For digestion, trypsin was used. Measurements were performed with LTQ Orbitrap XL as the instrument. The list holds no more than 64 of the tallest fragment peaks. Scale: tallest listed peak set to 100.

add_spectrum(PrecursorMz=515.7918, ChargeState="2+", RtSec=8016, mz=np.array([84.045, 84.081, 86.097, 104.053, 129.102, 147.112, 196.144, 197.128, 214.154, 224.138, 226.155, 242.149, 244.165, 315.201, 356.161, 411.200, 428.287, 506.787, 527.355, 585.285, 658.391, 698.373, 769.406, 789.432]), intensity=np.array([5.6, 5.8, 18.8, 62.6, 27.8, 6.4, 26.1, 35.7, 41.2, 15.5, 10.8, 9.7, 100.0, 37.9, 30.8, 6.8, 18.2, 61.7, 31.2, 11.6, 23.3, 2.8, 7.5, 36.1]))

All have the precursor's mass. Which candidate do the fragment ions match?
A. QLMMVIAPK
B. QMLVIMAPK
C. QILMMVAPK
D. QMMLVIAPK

Best fit: A

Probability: 99%
Peak identities: 147.112 y1, 244.165 y2, 315.201 y3, 428.287 y4, 527.355 y5, 658.391 y6, 789.432 y7, 242.149 b2, 129.102 y1-H2O, 226.155 y2-H2O, 224.138 b2-H2O, 356.161 b3-NH3, 585.285 b5-H2O, 698.373 b6-H2O, 769.406 b7-H2O, 214.154 a2, 506.787 parent-H2O^2, 84.045 imm Q-NH3, 84.081 imm K-NH3, 86.097 imm L/I, 104.053 imm M